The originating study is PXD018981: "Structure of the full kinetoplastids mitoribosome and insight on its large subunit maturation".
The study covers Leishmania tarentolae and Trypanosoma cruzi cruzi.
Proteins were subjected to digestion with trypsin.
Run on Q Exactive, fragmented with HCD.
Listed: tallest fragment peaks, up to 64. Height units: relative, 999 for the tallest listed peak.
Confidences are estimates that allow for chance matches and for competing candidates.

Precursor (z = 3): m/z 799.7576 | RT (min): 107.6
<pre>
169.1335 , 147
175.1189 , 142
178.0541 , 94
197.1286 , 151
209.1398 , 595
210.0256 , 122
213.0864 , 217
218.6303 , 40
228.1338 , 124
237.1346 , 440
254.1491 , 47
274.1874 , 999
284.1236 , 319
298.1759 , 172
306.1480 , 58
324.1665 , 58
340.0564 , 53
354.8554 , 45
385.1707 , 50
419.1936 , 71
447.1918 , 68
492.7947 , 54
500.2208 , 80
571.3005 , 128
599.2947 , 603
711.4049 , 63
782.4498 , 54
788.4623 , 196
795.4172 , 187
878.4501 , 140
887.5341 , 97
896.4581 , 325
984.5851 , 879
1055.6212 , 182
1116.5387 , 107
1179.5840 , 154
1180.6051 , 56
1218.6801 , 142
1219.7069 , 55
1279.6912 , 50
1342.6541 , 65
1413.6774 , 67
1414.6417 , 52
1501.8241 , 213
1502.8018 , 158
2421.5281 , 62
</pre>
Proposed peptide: HVSAGFPVTPDAYAPVGTKLDVR, 99%
Elemental formula: C109H169N29O32
Calculated monoisotopic mass: 2396.2488 Da
Mass error: +0.9 ppm
Share of listed intensity explained: 80%
Bond coverage: 12 of 22
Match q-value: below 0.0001
Source protein: Large ribosomal subunit protein uL3m (LtaPh_2900300, A0A640KS05)
Measured neutral mass: 2396.251 Da
Residues whose order the peaks leave open: H1-V2, A4-F6, P7-V8, P10-A12, G17-D21
Interpreted peaks:
| m/z | ion |
|---|---|
| 175.1189 | y1 +R |
| 274.1874 | y2 +V |
| 788.4623 | y7 |
| 887.5341 | y8 +V |
| 984.5851 | y9 +P |
| 492.7947 | y9^2+ |
| 1055.6212 | y10 +A |
| 1218.6801 | y11 +Y |
| 237.1346 | b2 +HV |
| 324.1665 | b3 +S |
| 599.2947 | b6 +AGF |
| 795.4172 | b8 +PV |
| 896.4581 | b9 +T |
| 1179.5840 | b12 +PDA |
| 1342.6541 | b13 +Y |
| 1413.6774 | b14 +A |
| 878.4501 | b9-H2O |
| 209.1398 | a2 |
| 571.3005 | a6 |
| 169.1335 | PV-CO internal |
| 197.1286 | PV internal |
| 213.0864 | PD internal |
| 254.1491 | PVG internal |
| 284.1236 | PDA internal |
| 298.1759 | PVT internal |
| 385.1707 | TPDA internal |